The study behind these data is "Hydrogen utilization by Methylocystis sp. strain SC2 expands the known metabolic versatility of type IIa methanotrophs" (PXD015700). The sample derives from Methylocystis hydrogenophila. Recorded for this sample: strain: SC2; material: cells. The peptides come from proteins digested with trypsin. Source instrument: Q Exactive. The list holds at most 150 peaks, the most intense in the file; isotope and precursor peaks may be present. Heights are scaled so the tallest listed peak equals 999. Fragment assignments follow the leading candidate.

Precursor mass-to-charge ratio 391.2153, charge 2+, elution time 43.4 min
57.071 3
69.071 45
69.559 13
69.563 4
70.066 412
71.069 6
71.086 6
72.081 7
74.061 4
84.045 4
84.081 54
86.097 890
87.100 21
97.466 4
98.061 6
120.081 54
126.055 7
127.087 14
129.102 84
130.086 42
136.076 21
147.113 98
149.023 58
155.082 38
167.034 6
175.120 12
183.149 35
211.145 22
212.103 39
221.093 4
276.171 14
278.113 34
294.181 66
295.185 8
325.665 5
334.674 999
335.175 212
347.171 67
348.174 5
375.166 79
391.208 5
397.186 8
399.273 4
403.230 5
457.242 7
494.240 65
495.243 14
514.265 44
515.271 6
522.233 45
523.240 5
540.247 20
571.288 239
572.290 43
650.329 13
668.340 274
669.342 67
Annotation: 147.113 is y1, 294.181 is y2, 457.242 is y3, 514.265 is y4, 571.288 is y5, 668.340 is y6, 334.674 is y6(2+), 211.145 is b2, 129.102 is y1-H2O, 130.086 is y1-NH3, 276.171 is y2-H2O, 183.149 is a2, 127.087 is int. PG-CO, 155.082 is int. PG, 212.103 is int. PGG, 221.093 is int. GY, 278.113 is int. GGY, 375.166 is int. PGGY, 522.233 is int. PGGYF, 70.066 is immonium P, 84.081 is immonium K-NH3, 86.097 is immonium L/I, 120.081 is immonium F, 136.076 is immonium Y, 71.069 is immonium P M+1, 87.100 is immonium L/I M+1, 295.185 is y2 M+1, 335.175 is y6(2+) M+1, 515.271 is y4 M+1, 523.240 is int. PGGYF M+1, 572.290 is y5 M+1, 669.342 is y6 M+1
Ranking:
1. IPGGYFK	99%
Elemental formula: C39H56N8O9
Calculated mass: 780.4170 Da
Error: -1.3 ppm
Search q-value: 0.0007